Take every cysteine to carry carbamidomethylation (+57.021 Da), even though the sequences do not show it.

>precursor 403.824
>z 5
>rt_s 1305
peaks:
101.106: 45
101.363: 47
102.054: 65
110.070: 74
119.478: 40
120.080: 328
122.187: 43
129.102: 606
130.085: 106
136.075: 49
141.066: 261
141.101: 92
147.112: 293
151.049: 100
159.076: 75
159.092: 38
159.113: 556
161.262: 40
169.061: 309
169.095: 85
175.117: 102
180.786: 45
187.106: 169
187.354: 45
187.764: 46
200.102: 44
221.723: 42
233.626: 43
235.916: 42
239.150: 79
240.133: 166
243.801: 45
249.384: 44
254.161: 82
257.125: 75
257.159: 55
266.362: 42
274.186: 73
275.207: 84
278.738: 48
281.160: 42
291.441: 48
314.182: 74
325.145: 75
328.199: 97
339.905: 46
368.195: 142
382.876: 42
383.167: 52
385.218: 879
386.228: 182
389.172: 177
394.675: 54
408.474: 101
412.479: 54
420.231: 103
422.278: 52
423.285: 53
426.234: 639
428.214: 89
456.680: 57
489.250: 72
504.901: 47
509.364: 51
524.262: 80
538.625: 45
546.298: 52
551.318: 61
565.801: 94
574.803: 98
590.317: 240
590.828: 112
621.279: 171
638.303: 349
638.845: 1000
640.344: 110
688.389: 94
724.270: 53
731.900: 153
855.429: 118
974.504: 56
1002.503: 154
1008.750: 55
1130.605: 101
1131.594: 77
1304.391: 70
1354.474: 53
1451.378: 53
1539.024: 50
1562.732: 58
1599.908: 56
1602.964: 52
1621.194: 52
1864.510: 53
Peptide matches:
- KQAGPASVPLRTEEEFKK	99%
Elemental formula: C89H147N25O28
Monoisotopic mass: 2014.0847 Da
Intensity explained: 46%
Fragment annotation: 147.112 y1; 275.207 y2; 422.278 y3; 551.318 y4; 590.317 y9(2+); 638.845 y10(2+); 426.234 y10(3+); 688.389 y11(2+); 731.900 y12(2+); 257.159 b2; 328.199 b3; 385.218 b4; 640.344 b7; 129.102 y1-H2O; 130.085 y1-NH3; 239.150 b2-H2O; 240.133 b2-NH3; 120.080 b2-H2O(2+); 368.195 b4-NH3; 101.106 a1; 257.125 int. QAG; 102.054 imm E

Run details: Sample origin: Homo sapiens. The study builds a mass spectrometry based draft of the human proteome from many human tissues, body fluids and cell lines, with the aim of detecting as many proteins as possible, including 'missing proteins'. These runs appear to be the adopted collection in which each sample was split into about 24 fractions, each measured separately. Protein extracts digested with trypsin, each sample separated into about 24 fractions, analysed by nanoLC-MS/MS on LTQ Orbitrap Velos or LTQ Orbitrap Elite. Cleavage enzyme: trypsin. Precursor fragmentation: HCD.